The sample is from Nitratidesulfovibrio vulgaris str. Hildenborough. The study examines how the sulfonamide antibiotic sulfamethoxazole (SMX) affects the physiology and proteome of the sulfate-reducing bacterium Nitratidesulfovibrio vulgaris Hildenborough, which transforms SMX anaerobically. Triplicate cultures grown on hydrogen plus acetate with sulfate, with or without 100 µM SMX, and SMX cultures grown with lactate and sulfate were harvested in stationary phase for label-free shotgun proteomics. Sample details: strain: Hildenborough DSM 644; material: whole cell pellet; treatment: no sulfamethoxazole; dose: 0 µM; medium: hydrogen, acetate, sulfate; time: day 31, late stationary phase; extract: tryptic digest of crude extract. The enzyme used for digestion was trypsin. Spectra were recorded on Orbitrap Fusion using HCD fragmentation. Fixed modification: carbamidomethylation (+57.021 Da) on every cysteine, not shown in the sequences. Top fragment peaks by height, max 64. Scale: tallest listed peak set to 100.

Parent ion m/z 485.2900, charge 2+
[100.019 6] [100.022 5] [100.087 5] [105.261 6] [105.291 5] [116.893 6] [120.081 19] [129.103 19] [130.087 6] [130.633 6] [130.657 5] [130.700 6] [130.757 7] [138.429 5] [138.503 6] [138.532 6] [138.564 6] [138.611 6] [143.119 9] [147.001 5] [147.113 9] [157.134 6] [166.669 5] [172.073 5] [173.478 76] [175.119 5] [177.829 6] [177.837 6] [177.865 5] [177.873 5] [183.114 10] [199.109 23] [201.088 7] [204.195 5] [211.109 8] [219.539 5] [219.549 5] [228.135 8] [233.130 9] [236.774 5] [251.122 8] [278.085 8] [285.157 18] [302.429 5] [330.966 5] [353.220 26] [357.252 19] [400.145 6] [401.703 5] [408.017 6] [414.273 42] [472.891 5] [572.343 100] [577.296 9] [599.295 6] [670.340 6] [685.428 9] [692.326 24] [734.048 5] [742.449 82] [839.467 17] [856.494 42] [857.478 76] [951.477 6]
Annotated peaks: 147.11 y(1) +K, 357.25 y(3) +PI, 414.27 y(4) +G, 572.34 y(6) +SA, 685.43 y(7) +I, 742.45 y(8) +G, 856.49 y(9) +N, 228.14 b(2) +IN, 285.16 b(3) +G, 129.10 y(1)-H2O, 130.09 y(1)-NH3, 839.47 y(9)-NH3, 211.11 b(2)-NH3, 172.07 int(NG)
Ranked matches:
- INGISAGPIK, probability 99%
Modified residues: none | Theoretical neutral mass: 968.5655 Da | Matched intensity: 43% | Cleavages seen: 7 of 9 | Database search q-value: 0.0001 | Neutral mass: 968.565 Da